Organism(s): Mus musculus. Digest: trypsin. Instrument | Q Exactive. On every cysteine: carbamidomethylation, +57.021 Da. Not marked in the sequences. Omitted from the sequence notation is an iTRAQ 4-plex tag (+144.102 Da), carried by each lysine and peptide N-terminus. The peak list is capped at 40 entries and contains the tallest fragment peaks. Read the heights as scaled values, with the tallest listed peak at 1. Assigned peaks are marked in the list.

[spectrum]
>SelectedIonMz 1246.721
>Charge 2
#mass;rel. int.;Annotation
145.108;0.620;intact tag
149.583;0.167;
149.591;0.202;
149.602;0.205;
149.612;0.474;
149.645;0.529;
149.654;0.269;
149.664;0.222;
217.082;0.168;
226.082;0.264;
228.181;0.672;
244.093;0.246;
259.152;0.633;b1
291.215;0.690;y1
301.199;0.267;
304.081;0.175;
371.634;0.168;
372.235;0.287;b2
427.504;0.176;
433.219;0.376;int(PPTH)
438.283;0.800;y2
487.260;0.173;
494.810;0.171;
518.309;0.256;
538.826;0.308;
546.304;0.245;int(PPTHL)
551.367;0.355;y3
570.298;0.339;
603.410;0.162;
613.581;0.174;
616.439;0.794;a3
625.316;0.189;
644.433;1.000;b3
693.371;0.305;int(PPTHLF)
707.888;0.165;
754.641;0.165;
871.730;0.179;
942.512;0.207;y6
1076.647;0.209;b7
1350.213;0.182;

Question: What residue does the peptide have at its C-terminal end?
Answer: K, lysine.

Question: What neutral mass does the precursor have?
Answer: 2491.427 Da; that is (m/z − 1.00728) times 2.

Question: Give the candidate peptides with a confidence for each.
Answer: NLKPPTHLFLTNYNLFK
Estimated confidence: 99%
Also possible: none in contention

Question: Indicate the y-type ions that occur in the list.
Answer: y1, y2, y3 and y6.

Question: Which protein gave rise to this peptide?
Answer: Serine (or cysteine) peptidase inhibitor, clade A (alpha-1 antiproteinase, antitrypsin), member 16 (Serpina16, D3Z660), residues 191 to 207.

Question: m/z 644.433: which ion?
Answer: m/z 644.433 is labelled b3, which refers to the first 3 residues (NLK), charge 1+.